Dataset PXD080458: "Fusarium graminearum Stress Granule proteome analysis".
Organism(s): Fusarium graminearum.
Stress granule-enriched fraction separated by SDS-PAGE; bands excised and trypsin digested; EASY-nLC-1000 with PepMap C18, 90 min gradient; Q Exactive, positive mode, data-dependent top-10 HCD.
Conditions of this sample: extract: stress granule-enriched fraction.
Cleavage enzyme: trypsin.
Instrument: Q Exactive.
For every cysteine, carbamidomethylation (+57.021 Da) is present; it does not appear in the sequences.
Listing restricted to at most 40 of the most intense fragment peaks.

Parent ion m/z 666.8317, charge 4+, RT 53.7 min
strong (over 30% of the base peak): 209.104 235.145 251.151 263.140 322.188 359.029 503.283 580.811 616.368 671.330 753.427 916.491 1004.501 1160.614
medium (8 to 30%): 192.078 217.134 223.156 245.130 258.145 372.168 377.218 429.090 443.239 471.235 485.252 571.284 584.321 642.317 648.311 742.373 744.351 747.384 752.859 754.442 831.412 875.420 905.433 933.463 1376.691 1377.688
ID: VYAHLYWAHFSEPFYHLNLEK 99%
PTMs: none
Elemental formula: C131H174N30O31
Calculated monoisotopic mass: 2663.2961 Da
Error: +0.6 ppm
Intensity explained: 75%
Source protein: Maintenance of ploidy protein mob2 (FUG_LOCUS145535, A0A2H3FEI9)
Residues: 260-280
Organism: Gibberella zeae
Observed mass: 2663.298 Da
Stretches of unproven order: V1-Y2, A3-H4, S11-E12, P13-F14, N18-K21
Fragment ions: 209.10 (AH internal); 223.16 (HL-28 internal); 235.15 (a2); 245.13 (b2-18); 251.15 (HL internal); 258.15 (y2-18); 263.14 (b2); 322.19 (AHL internal); 372.17 (YAH internal); 377.22 (y6(2+)); 443.24 (a4); 471.24 (b4); 485.25 (YAHL internal); 503.28 (y4); 571.28 (b9(2+)); 580.81 (y9(2+)); 584.32 (b5); 616.37 (y5); 747.38 (b6); 752.86 (b12(2+)); 753.43 (y6); 916.49 (y7); 933.46 (b7); 1004.50 (b8); 1160.61 (y9); 1376.69 (y11); 1377.69 (y11 iso1)